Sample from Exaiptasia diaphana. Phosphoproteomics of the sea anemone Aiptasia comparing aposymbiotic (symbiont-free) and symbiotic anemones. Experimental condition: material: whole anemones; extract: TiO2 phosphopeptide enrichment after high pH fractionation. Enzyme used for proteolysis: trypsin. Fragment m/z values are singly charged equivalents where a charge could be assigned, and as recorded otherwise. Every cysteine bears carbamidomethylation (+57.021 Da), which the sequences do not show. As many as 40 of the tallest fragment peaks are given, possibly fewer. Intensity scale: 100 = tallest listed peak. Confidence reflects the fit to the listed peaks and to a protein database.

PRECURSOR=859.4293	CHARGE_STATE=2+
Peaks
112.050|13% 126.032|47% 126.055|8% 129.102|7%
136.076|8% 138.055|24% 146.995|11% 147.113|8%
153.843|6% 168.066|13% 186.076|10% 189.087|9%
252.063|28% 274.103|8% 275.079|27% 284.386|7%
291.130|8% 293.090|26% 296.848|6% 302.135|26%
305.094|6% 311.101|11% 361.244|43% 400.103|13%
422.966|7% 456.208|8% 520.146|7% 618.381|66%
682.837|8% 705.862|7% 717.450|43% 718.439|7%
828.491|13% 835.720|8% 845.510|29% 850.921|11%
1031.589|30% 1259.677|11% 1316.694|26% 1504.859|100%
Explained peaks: y1 (147.113), y3 (361.244), y6 (618.381), y7 (717.450), y8 (845.510), y9 (1031.589), y11 (1259.677), y12 (1316.694), b3 (274.103), y1-H2O (129.102), y8-NH3 (828.491), parent-NH3++ (850.921)
ID: TGDQGNNWQVGTVTIK - 0.99
Calculated monoisotopic mass: 1716.8431 Da; Mass error: +0.5 ppm; Intensity explained: 39%; Bond coverage: 9 of 15; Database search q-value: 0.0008; Protein's organism: Exaiptasia diaphana